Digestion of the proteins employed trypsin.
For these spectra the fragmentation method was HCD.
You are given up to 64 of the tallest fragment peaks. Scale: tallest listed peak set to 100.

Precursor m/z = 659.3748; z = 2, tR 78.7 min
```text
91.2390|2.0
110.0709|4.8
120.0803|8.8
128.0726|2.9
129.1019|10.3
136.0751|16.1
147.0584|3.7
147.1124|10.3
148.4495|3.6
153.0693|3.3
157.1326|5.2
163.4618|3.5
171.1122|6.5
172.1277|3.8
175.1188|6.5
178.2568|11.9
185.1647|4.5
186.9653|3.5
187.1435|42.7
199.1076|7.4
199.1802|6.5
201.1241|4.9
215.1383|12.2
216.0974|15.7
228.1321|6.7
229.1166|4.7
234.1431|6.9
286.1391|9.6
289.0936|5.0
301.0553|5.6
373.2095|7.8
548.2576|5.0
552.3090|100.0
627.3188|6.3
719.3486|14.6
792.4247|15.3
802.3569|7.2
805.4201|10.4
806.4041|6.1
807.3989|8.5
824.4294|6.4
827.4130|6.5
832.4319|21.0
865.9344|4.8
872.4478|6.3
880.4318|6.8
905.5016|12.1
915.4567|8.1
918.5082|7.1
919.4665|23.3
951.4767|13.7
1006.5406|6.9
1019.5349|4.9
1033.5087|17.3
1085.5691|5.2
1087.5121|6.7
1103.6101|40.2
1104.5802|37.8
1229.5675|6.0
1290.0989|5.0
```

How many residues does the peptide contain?
A total of 11 residues.

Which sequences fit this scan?
TIPTLWETTKK, 99%

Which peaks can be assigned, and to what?
y1 (147.1124), y6 (792.4247), y7 (905.5016), y8 (1006.5406), y9 (1103.6101), y9++ (552.3090), b2 (215.1383), y1-H2O (129.1019), a2 (187.1435)

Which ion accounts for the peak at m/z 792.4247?
The signal at m/z 792.4247 is annotated y6: the last 6 residues (WETTKK), charge 1+.

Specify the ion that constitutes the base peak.
m/z 552.3090 = y9++; the last 9 residues (PTLWETTKK), charge 2+.